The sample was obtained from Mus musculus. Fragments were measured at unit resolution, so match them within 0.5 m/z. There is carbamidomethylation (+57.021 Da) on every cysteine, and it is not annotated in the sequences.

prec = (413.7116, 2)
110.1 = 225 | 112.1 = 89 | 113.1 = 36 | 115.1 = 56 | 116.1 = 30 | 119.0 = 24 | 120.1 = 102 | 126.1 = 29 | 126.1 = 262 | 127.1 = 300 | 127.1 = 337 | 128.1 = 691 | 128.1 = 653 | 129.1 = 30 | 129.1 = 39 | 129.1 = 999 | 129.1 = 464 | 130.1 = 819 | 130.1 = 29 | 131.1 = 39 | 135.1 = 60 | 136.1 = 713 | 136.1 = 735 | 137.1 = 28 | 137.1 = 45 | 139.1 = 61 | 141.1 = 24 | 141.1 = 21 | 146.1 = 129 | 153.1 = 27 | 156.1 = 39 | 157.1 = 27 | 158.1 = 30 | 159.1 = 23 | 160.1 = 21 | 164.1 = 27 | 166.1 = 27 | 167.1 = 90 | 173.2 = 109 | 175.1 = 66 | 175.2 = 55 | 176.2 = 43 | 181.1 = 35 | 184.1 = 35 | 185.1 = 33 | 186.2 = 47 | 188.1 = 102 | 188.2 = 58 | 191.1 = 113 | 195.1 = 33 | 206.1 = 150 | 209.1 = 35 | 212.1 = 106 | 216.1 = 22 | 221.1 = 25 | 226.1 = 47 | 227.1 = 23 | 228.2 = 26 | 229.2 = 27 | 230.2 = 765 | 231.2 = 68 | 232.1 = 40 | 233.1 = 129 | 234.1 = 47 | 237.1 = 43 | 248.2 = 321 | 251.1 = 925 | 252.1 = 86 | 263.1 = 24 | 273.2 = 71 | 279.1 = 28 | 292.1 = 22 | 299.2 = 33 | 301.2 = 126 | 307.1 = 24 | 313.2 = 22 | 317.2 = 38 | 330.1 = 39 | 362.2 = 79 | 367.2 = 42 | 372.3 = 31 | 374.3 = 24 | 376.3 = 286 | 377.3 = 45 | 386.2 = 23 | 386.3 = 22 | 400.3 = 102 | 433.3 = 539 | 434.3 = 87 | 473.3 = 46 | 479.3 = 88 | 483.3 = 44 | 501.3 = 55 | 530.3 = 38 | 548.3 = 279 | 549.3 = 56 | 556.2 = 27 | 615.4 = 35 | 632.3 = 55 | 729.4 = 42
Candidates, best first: no peptide assigned
Measured neutral mass: 825.409 Da